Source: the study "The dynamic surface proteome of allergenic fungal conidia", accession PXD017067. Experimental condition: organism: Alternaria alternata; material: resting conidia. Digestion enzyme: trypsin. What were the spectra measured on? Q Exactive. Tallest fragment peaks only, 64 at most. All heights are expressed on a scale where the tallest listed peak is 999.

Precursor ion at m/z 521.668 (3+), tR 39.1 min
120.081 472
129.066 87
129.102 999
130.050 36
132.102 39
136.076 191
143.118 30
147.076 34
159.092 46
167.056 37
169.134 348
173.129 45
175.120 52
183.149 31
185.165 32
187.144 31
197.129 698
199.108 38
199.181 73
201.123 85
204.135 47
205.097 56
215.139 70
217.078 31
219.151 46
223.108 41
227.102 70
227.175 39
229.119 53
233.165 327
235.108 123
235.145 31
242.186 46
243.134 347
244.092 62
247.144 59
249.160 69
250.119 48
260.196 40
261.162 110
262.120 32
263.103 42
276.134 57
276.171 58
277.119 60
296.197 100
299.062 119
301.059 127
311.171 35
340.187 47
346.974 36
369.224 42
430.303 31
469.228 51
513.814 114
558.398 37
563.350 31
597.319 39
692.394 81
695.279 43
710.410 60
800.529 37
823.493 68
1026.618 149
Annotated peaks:
m/z 204.14: y2
m/z 430.30: y4
m/z 558.40: y5
m/z 800.53: y7
m/z 1026.62: y9
m/z 513.81: y9(2+)
m/z 563.35: y10(2+)
m/z 242.19: b2
m/z 129.10: y1-H2O
Leading candidate: LKPVVPELEKLLGK
ID confidence: probable, 90%
Other candidates: none
Mods: none; Chemical formula: C74H131N17O19; Monoisotopic mass: 1561.9807 Da; Cleavages seen: 7 of 13; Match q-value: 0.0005; Observed mass: 1561.982 Da; Cleavage: one end was not made by the enzyme; Order not fixed by the main ion series: L1-K2, P3-V4, P6-E7, L8-E9, G13-K14